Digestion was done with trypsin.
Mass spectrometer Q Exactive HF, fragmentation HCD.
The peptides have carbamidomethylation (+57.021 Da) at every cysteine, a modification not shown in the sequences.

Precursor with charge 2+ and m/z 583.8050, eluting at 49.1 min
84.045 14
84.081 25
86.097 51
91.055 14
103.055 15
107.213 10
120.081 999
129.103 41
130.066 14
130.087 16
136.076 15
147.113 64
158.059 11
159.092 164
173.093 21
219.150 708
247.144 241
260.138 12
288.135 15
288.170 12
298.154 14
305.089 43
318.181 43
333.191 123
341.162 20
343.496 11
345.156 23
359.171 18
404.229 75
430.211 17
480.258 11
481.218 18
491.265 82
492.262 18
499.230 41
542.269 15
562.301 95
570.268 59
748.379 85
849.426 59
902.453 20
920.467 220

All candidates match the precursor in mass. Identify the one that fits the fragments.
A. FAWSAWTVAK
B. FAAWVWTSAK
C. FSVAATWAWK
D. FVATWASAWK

Choose D, FVATWASAWK. A count of matched b and y ions gives 1 for A, 1 for B, 3 for C and 10 for D.

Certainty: confident
Peak labels:
mz,ion
84.081,imm(K-NH3)
120.081,imm(F)
129.103,y1-H2O
130.087,y1-NH3
147.113,y1
159.092,imm(W)
173.093,internal-AT
219.150,a2
247.144,b2
260.138,internal-TW-CO
288.135,internal-TW
318.181,b3
333.191,y2
341.162,internal-ATW-H2O
345.156,internal-WAS
359.171,internal-ATW
404.229,y3
430.211,internal-ATWA
491.265,y4
562.301,y5
748.379,y6
849.426,y7
902.453,y8-H2O
920.467,y8